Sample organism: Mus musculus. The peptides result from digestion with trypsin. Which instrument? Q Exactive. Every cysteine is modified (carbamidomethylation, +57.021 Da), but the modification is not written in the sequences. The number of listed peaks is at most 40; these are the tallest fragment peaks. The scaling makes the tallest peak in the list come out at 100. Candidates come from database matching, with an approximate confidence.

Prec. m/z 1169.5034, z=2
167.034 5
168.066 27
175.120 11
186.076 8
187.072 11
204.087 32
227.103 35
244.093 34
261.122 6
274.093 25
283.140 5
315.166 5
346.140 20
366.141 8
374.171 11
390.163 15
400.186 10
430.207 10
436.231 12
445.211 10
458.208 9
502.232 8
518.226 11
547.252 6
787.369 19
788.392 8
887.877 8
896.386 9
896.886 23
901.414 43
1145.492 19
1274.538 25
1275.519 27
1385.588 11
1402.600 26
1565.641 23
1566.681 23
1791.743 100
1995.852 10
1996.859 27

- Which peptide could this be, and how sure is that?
  DAGVGFPEYQEEDNSTYNFR (prob. 0.99)

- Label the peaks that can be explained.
  - 175.120: y1
- 187.072: b2
- 227.103: internal PE
- 244.093: b3
- 374.171: internal FPE
- 400.186: b5
- 436.231: y3
- 518.226: internal PEYQ
- 547.252: b6
- 787.369: y6
- 887.877: y14-NH3(2+)
- 896.386: y14(2+)
- 901.414: y7
- 1145.492: y9
- 1274.538: y10
- 1402.600: y11
- 1565.641: y12
- 1791.743: y14
- 1995.852: y16

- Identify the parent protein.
  Cation-independent mannose-6-phosphate receptor (Igf2r, Q07113), residues 727 to 746.